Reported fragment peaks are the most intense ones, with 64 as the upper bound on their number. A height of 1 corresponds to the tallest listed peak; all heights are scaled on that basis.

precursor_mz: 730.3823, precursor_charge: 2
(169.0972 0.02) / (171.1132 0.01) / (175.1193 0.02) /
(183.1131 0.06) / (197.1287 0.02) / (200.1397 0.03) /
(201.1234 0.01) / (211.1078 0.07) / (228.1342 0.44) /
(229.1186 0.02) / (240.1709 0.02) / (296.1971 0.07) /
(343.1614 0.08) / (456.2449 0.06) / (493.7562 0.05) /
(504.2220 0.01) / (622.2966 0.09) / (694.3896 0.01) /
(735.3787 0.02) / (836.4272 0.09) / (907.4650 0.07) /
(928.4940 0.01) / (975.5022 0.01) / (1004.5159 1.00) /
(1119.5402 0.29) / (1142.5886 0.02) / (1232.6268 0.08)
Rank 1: LNIDPATITW(+31.99)QR
Assignment confidence: 85%
Modified residues: dioxidation on W10 | Calculated mass: 1458.7467 Da | Error: +2.3 ppm | Matched intensity: 91% | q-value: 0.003 | Residues the ladder does not order: L1-N2, T9-Q11
Labelled peaks:
PA internal 169.0972
y1 175.1193
a2 200.1397
ID-CO internal 201.1234
b2-NH3 211.1078
b2 228.1342
ID internal 229.1186
NID internal 343.1614
b4 456.2449
y8-H2O 2+ 493.7562
y3-NH3 504.2220
y4 622.2966
y5 735.3787
y6 836.4272
y7 907.4650
y8 1004.5159
y9 1119.5402
y10 1232.6268

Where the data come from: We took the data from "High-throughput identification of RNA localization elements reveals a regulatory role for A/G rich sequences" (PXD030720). Biological source: Mus musculus. Experimental condition: material: RNA pull-down eluate from differentiated neuronal cell lysate; extract: desthiobiotinylated RNA affinity purification. Proteolysis was carried out with trypsin. Instrument = Q Exactive HF. The peak lists were processed by MaxQuant, which moves fragments of known charge to their 1+ m/z.